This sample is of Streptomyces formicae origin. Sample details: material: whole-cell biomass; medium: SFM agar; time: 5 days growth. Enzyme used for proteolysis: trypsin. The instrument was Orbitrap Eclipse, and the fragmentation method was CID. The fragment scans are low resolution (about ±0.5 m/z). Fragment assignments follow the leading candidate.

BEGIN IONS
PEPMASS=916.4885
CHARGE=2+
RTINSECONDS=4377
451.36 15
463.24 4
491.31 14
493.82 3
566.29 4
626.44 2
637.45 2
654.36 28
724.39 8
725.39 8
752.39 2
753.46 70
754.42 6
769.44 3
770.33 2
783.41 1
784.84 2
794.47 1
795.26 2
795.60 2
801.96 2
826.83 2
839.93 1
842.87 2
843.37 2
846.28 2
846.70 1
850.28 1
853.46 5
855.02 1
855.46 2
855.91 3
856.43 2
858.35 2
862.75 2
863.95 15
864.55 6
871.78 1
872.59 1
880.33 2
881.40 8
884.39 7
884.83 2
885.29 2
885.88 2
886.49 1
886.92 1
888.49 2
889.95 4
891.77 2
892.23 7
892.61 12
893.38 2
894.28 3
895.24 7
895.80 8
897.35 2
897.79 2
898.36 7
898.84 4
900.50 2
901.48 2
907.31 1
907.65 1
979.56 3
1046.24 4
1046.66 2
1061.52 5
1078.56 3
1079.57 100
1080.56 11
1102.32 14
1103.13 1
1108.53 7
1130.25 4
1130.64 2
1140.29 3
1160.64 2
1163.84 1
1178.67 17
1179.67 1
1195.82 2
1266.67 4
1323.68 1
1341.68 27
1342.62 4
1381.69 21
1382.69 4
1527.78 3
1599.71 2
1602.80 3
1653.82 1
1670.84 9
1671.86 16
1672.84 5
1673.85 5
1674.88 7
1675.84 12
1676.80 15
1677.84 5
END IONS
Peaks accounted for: 451.36 -> y1, 566.29 -> y2, 724.39 -> y4, 853.46 -> y5, 1079.57 -> y7, 1178.67 -> y8, 1341.68 -> y9, 491.31 -> b1, 654.36 -> b2, 753.46 -> b3, 979.56 -> b5, 1108.53 -> b6, 1266.67 -> b8, 1381.69 -> b9, 1061.52 -> y7-H2O, 463.24 -> a1, 626.44 -> a2, 725.39 -> a3, 754.42 -> b3+i, 1080.56 -> y7+i, 1179.67 -> y8+i, 1342.62 -> y9+i, 1382.69 -> b9+i
Peptide candidates:
- [TMTpro]-WYVPEESADK[TMTpro] [99%]
PTMs: a TMTpro tag on the N-terminus and a TMTpro tag on K10; Bonds covered: 7 of 9; From protein: Desferrioxamine E transporter (KY5_2920, A0A291Q8Q3); Position in protein: 152-161; Taxon: Streptomyces formicae